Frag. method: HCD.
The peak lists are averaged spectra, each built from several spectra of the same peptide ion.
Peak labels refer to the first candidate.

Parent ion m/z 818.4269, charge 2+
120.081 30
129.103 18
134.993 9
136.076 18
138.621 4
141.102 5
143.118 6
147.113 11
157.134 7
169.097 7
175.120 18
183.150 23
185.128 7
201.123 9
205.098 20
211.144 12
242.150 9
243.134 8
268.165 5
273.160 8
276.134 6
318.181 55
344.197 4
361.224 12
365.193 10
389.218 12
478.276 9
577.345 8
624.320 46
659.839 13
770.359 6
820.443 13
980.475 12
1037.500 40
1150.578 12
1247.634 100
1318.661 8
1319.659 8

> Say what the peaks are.
120.081 [imm F]; 141.102 [int. AP-CO]; 157.134 [int. LA-CO]; 169.097 [int. AP]; 175.120 [y1]; 183.150 [int. PL-CO]; 185.128 [int. LA]; 205.098 [b2]; 211.144 [int. PL]; 242.150 [int. GLA]; 268.165 [int. PLG]; 318.181 [b3]; 361.224 [a4]; 365.193 [y2]; 389.218 [b4]; 478.276 [y3]; 577.345 [y4]; 624.320 [y10 2+]; 659.839 [y11 2+]; 820.443 [y6]; 980.475 [y7]; 1037.500 [y8]; 1150.578 [y9]; 1247.634 [y10]; 1318.661 [y11]; 1319.659 [y11 iso1]

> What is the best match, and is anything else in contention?
1. FGLAPLGC(+57.02)GWVIW(+3.99)R - 99%